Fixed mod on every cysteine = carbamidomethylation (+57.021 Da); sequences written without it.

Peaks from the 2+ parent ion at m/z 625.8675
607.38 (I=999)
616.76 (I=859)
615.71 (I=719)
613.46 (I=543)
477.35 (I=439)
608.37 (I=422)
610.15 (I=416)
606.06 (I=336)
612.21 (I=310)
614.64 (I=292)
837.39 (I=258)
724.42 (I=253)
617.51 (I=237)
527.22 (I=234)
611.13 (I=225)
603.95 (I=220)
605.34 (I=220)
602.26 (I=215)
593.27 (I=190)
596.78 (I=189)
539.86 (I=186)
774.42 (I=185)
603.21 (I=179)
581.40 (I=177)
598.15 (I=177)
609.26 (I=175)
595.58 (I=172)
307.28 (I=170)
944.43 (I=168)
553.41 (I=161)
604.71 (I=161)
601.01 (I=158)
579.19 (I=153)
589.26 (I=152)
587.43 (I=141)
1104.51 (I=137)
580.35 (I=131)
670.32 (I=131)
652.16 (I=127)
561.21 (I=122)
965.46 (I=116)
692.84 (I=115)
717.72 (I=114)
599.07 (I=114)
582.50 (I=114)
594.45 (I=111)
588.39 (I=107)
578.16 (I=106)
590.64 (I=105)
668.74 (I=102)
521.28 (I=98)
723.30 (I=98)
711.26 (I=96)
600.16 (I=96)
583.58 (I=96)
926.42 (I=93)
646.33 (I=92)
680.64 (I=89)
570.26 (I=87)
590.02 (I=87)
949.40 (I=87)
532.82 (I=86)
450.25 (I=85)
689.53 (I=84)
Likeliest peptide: ATIQILQGICK(+6.02) [0.99]
Modifications: a heavy SILAC label on K11
Formula: C48[13C]6H97N15O16S
Precursor mass error: +3.6 ppm
Explained intensity: 15%
Stretches of unproven order: A1-T2, L6-K11
Peak identities:
616.76: precursor-H2O^2+
837.39: y7
724.42: y6
527.22: b5
539.86: y9^2+
965.46: y8

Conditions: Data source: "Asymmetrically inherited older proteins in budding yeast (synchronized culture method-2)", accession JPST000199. Sample source (organism): Saccharomyces cerevisiae. Sample details: run type: fraction series; material: daughter cells; time: one synchronized cell cycle from virgin G1 cells; fraction: 24. Protease for the digest: trypsin. The mass spectrometer was LTQ Orbitrap. Expect fragment mass errors of up to 0.5 m/z.